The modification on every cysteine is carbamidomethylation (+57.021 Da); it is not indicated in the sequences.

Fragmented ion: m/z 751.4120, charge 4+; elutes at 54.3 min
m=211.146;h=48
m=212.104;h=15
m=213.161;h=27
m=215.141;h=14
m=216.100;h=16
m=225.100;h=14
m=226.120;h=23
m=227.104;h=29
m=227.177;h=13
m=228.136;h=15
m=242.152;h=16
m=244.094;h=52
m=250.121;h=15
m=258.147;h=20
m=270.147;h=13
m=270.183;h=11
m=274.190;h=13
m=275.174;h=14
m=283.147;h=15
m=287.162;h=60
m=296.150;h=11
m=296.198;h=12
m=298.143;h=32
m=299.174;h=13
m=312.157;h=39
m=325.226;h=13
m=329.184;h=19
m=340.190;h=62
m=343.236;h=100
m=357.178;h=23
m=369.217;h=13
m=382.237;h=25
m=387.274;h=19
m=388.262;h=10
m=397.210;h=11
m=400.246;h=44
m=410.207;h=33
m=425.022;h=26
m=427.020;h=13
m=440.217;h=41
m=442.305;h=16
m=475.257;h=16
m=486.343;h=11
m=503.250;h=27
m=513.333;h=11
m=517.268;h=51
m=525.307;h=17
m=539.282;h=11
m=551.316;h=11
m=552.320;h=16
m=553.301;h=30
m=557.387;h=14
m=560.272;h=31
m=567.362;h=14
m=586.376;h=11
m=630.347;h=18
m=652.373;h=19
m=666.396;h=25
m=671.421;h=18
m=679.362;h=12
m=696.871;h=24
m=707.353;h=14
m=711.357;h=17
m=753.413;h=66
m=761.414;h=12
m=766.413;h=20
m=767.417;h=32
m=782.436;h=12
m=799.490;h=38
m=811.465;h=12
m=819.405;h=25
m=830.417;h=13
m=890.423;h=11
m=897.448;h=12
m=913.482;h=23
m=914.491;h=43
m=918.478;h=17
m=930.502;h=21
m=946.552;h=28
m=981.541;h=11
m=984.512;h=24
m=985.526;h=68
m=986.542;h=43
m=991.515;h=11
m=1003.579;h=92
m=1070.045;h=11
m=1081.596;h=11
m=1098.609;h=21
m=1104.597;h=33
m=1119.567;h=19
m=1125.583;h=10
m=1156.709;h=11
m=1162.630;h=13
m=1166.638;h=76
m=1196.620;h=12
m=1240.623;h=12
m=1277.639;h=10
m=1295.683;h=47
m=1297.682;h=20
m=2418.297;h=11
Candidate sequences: {"LVPVDQIVTLMLDHMTDTSNISHVPVK": 0.90}
Mods: none; Molecular formula: C132H220N34O41S2; Calculated monoisotopic mass: 3001.5617 Da; Precursor error: +19.0 ppm; Bonds covered: 11 of 26; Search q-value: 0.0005; From protein: Triokinase/FMN cyclase (Tkfc, Q4KLZ6); Measured neutral mass: 3001.619 Da
Annotation: 213.161 = b2, 325.226 = y3-H2O, 343.236 = y3, 442.305 = y4, 652.373 = b6, 666.396 = y6, 897.448 = y16++, 1070.045 = y19++, 1081.596 = y10, 1119.567 = y20++, 1196.620 = y11, 1297.682 = y12

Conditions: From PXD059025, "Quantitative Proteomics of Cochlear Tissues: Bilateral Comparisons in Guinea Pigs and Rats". The study's record names Rattus norvegicus and Cavia porcellus. Recorded for this sample: run type: fraction series; material: cochlea (whole tissue); health: healthy; extract: SDS-PAGE in-gel trypsin digest; fraction: gel slice 4. Cleaved with trypsin. The fragmentation method was HCD, and the measurements were made on Q Exactive.